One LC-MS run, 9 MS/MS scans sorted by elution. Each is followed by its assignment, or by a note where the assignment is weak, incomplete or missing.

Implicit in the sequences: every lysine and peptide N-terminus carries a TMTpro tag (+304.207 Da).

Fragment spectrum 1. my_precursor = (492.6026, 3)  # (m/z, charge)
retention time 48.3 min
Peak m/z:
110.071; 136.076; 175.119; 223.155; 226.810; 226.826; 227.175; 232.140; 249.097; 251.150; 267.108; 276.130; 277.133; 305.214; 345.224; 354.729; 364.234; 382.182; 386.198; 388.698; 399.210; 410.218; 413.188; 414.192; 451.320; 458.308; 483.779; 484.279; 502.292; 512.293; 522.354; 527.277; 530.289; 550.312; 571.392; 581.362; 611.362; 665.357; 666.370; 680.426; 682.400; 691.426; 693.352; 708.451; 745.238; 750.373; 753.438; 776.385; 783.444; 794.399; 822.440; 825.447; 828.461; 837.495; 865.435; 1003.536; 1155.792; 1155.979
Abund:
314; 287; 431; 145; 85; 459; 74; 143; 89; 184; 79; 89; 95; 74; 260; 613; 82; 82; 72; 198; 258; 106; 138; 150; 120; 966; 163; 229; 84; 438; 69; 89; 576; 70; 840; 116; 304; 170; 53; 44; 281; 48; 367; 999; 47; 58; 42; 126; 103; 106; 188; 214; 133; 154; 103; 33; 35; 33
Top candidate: D(-18.01)AGYTAVISHR (probable, 85%); alternatively other (unlikely, 15%)
Intensity explained: 35% | Bond coverage: 8 of 10 | Order not shown by the fragments: D1-A2, S9-H10
Fragment matches: {"530.289": "b3", "512.293": "y4", "175.119": "y1", "693.352": "b4", "110.071": "Imm-H", "611.362": "y5", "136.076": "Imm-Y", "682.400": "y6", "399.210": "y3", "665.357": "a4", "776.385": "b5-H2O", "794.399": "b5", "865.435": "b6", "783.444": "y7", "502.292": "a3", "382.182": "y3-NH3", "305.214": "tag ion", "1003.536": "y9"}

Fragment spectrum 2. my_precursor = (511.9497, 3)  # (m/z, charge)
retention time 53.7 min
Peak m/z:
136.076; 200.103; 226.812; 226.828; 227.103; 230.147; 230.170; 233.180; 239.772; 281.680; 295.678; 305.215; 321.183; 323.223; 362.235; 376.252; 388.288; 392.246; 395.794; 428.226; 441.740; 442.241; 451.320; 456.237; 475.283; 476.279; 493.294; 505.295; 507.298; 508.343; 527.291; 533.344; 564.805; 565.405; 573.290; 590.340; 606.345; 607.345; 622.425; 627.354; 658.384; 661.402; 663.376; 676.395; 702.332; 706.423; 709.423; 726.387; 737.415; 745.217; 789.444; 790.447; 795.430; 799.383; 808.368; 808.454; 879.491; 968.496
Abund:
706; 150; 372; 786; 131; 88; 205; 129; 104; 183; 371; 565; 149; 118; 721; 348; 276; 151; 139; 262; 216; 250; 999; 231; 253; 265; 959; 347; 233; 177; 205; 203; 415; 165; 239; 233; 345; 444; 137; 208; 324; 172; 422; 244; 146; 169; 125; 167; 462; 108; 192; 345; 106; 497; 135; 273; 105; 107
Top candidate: STPFAAQVAAE(-18.01)R (probable, 85%); alternatively other (unlikely, 15%)
Intensity explained: 25% | Bond coverage: 8 of 11 | Order not shown by the fragments: A9-R12
Fragment matches: {"493.294": "b2", "305.215": "tag ion", "737.415": "b4", "790.447": "b5-H2O", "808.454": "b5", "428.226": "y4", "475.283": "b2-H2O", "590.340": "b3", "527.291": "y5", "726.387": "y7", "392.246": "b1", "709.423": "a4", "879.491": "b6"}

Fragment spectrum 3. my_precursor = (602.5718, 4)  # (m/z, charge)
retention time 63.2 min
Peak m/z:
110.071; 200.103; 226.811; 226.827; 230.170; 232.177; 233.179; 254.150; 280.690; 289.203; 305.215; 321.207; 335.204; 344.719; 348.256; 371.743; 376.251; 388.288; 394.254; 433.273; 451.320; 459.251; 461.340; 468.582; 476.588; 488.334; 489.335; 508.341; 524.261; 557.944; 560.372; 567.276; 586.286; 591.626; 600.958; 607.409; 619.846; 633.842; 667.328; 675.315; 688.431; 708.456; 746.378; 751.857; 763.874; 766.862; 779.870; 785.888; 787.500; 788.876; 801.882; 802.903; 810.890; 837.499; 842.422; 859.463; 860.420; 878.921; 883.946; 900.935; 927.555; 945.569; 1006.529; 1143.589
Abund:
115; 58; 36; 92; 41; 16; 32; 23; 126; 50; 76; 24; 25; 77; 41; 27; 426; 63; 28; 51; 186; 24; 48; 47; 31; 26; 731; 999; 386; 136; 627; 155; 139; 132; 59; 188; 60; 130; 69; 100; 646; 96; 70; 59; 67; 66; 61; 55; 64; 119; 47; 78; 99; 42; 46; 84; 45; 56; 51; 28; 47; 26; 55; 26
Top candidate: AIAQVGTISANSDETVGK and a calcium ion in place of two protons (+37.947 Da), position not fixed by the fragments (probable, 90%)
Fragment matches: {"508.341": "y2", "489.335": "b2", "688.431": "b4", "560.372": "b3", "376.251": "b1", "607.409": "y3", "451.320": "y1", "675.315": "y10++", "810.890": "y13++", "708.456": "y4", "305.215": "tag ion", "787.500": "b5", "200.103": "internal AQ", "461.340": "a2", "927.555": "b7-H2O", "801.882": "y13-H2O++", "860.420": "y14++", "837.499": "y5", "348.256": "a1", "945.569": "b7"}

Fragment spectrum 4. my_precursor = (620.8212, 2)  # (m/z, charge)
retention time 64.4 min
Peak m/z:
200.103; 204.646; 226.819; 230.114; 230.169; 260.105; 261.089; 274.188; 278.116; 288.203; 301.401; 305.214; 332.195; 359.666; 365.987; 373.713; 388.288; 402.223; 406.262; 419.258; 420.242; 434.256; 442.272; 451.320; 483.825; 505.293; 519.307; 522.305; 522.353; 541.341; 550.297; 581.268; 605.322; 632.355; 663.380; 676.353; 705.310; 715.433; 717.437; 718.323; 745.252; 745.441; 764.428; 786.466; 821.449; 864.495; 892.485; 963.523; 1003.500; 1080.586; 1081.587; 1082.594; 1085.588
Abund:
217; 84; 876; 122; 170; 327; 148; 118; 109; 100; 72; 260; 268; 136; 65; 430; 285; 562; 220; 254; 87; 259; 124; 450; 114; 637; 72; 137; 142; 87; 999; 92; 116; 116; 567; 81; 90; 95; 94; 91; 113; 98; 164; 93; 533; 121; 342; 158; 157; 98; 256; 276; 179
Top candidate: NMITGAAQM (confident, 99%)
Intensity explained: 38% | Bond coverage: 7 of 8 | From protein: Elongation factor Tu (tuf, Q6MJ00) | Taxon: Bdellovibrio bacteriovorus | Order not shown by the fragments: Q8-M9
Fragment matches: {"550.297": "b2", "663.380": "b3", "821.449": "b5", "892.485": "b6", "260.105": "y2-H2O", "305.214": "tag ion", "419.258": "b1", "200.103": "internal GAA", "764.428": "b4", "963.523": "b7", "261.089": "y2-NH3", "522.305": "a2", "230.114": "internal TGA", "864.495": "a6", "278.116": "y2"}

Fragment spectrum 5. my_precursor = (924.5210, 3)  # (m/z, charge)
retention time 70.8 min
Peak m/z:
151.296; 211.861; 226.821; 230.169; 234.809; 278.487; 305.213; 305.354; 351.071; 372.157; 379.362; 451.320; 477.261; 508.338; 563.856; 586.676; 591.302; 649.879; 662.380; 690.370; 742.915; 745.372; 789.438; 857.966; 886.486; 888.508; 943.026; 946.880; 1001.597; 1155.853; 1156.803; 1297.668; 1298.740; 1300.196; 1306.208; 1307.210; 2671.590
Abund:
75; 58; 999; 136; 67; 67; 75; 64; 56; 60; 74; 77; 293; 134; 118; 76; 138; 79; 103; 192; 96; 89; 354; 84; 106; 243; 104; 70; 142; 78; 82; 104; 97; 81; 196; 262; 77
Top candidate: GN(+0.98)NVVVLGTQWGDEGKGK (probable, 95%)
Intensity explained: 41% | Bond coverage: 11 of 17 | Order not shown by the fragments: G1-N2, G8-Q10, G12-D13, E14-K16
Fragment matches: {"789.438": "b5", "477.261": "b2", "888.508": "b6", "690.370": "b4", "1001.597": "b7", "591.302": "b3", "508.338": "y2", "563.856": "y5++", "662.380": "a4", "1298.740": "y7", "742.915": "y8++", "649.879": "y7++", "451.320": "y1", "305.213": "tag ion"}

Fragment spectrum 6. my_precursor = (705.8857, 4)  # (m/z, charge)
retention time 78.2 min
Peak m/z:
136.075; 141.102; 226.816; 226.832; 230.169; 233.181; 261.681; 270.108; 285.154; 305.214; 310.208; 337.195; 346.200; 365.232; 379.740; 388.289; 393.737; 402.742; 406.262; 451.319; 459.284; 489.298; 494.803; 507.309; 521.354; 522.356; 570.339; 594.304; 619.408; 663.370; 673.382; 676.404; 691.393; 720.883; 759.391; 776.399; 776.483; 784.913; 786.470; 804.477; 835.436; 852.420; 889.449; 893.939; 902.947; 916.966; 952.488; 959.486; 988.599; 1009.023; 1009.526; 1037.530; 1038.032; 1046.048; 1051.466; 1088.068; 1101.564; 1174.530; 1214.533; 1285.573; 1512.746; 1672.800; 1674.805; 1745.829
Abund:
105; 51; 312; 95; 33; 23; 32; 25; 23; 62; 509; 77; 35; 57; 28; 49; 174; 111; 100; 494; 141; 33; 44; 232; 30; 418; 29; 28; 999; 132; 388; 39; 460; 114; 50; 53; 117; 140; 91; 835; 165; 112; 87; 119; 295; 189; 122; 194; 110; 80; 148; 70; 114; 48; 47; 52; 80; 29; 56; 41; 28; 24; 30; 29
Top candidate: no reliable match

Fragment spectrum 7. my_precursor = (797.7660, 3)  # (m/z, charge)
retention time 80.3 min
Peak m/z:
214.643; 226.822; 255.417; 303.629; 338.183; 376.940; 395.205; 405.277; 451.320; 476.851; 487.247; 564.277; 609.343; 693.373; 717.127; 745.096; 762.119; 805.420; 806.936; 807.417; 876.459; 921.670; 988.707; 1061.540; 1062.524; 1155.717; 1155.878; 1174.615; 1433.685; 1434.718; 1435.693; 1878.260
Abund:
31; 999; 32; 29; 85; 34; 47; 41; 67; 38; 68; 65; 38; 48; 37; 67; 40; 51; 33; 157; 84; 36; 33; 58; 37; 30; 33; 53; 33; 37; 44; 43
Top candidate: DATTNPSLILNAAQIPEYR (probable, 90%)
Intensity explained: 24% | Bond coverage: 8 of 18 | Order not shown by the fragments: D1-T4, P6-I9, N11-A12, Q14-I15, P16-E17, Y18-R19
Fragment matches: {"807.417": "b5", "338.183": "y2", "876.459": "y7", "564.277": "y4", "1061.540": "y9", "1174.615": "y10", "805.420": "y6", "693.373": "b4"}

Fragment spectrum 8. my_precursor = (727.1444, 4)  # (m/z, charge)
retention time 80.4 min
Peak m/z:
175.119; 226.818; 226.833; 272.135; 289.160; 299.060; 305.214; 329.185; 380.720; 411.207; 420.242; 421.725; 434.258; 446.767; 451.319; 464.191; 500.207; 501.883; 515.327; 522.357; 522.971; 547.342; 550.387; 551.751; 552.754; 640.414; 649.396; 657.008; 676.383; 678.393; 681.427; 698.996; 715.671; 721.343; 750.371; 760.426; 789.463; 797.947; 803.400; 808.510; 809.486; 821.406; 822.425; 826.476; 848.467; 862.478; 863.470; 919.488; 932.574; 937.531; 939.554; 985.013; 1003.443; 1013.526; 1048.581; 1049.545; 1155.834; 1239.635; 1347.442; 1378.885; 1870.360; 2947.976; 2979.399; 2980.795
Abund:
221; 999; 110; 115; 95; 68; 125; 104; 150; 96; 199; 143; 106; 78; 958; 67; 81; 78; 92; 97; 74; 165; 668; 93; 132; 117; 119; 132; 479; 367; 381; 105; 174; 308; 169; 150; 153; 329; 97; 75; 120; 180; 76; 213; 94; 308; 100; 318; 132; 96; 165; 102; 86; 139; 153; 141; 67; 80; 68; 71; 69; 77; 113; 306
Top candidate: EIELED(-18.01)KFENMGAQMVK (possible, 60%); alternatively EIELE(-18.01)DKFENMGAQMVK (unlikely, 30%); alternatively other (unlikely, 10%)
Too few site-determining ions to place the modification firmly.
Fragment matches, taking the likeliest candidate: {"451.319": "y1", "550.387": "y2", "676.383": "b3", "681.427": "y3", "797.947": "b8++", "919.488": "b10++", "862.478": "b9++", "547.342": "b2", "789.463": "b4", "1013.526": "b12++", "305.214": "tag ion", "809.486": "y4", "434.258": "b1", "985.013": "b11++", "937.531": "y6"}

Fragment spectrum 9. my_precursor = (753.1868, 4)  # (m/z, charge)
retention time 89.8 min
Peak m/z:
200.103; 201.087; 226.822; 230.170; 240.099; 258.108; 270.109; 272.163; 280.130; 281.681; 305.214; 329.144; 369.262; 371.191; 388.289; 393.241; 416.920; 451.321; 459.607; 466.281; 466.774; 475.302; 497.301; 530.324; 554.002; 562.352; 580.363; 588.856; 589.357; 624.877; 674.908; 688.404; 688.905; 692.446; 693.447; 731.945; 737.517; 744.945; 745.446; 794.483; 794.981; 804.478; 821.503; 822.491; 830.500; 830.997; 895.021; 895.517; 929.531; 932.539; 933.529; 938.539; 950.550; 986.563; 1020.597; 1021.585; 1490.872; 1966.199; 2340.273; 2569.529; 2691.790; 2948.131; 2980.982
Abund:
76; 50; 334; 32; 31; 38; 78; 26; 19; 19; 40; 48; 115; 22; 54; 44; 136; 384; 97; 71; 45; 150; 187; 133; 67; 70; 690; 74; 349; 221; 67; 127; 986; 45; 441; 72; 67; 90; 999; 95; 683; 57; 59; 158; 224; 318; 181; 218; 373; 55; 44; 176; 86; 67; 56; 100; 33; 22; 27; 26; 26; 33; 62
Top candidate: KPDLDAQLVAESIAQQ(+0.98)LEK (likely, 80%); alternatively KPDLDAQLVAESIAQ(+0.98)QLEK (unlikely, 20%)
Too few site-determining ions to place the modification firmly.
From protein: Small ribosomal subunit protein uS3 (rpsC, Q6MJ20) | Taxon: Bdellovibrio bacteriovorus
Fragment matches, taking the likeliest candidate: {"745.446": "b8++", "688.905": "b7++", "580.363": "y2", "794.981": "b9++", "693.447": "y3", "451.321": "y1", "929.531": "b12-H2O++", "589.357": "b5++", "830.997": "b10++ isotope", "830.500": "b10++", "624.877": "b6++", "895.517": "b11++ isotope", "895.021": "b11++", "938.539": "b12++", "822.491": "y4", "475.302": "b3++", "369.262": "b1++", "1021.585": "y6", "950.550": "y5", "200.103": "internal AQ", "562.352": "y2-H2O", "737.517": "b1", "986.563": "b13-NH3++", "804.478": "y4-H2O", "932.539": "y5-H2O", "201.087": "internal AE", "329.144": "internal AQQ(+0.98)", "466.774": "y5-H2O++", "933.529": "y5-NH3", "305.214": "tag ion", "258.108": "internal QQ(+0.98)", "272.163": "internal SIA", "371.191": "internal QQ(+0.98)L", "281.681": "y2-H2O++"}

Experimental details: Proteins were proteolysed with trypsin. Data acquired on Orbitrap Fusion Lumos.